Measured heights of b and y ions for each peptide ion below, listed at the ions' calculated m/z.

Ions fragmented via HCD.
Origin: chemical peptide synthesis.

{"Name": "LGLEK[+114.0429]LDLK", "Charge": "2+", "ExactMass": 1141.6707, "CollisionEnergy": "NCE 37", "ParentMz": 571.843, "peakList": {"1029.5939": [100, "y8"], "260.1969": [94, "y2"], "859.4883": [92, "y6"], "730.4457": [67, "y5"], "147.1128": [59, "y1"], "488.3079": [46, "y4"], "171.1128": [38, "b2"], "972.5724": [37, "y7"], "375.2238": [31, "y3"], "655.3774": [20, "b5"], "883.4883": [17, "b7"], "486.7899": [12, "y7²⁺"], "284.1969": [10, "b3"], "413.2395": [6, "b4"], "515.3006": [3, "y8²⁺"]}}

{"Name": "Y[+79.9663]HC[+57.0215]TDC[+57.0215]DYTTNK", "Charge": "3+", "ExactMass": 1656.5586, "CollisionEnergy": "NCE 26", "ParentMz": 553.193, "peakList": {"463.2511": [100, "y4"], "757.2011": [73, "b5"], "626.3144": [70, "y5"], "1032.2587": [59, "b7"], "741.3414": [57, "y6"], "379.1042": [36, "b5²⁺"], "362.2034": [31, "y3"], "901.3720": [28, "y7"], "451.1896": [22, "y7²⁺"], "261.1557": [18, "y2"], "381.0959": [18, "b2"], "642.1742": [17, "b4"], "917.2318": [14, "b6"], "459.1195": [13, "b6²⁺"], "516.6330": [13, "b7²⁺"], "313.6609": [12, "y5²⁺"], "147.1128": [11, "y1"], "541.1265": [10, "b3"], "598.1647": [9, "b8²⁺"], "648.6885": [6, "b9²⁺"], "232.1292": [2, "y4²⁺"], "1195.3220": [2, "b8"], "131.0815": [1, "y2²⁺"]}}

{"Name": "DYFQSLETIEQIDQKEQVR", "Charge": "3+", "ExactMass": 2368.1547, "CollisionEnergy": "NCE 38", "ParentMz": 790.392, "peakList": {"902.4690": [100, "y7"], "279.0975": [80, "b2"], "1272.6543": [79, "y10"], "787.4421": [78, "y6"], "175.1190": [61, "y1"], "1015.5531": [50, "y8"], "1143.6117": [48, "y9"], "531.2885": [36, "y4"], "402.2459": [32, "y3"], "659.3835": [23, "y5"], "636.8307": [16, "y10²⁺"], "743.8966": [15, "y12²⁺"], "1385.7383": [15, "y11"], "274.1874": [14, "y2"], "693.3728": [13, "y11²⁺"], "908.4760": [12, "y15²⁺"], "426.1660": [11, "b3"], "808.4179": [11, "y13²⁺"], "266.1479": [5, "y4²⁺"], "572.3094": [5, "y9²⁺"], "508.2802": [3, "y8²⁺"], "1615.8286": [3, "y13"]}}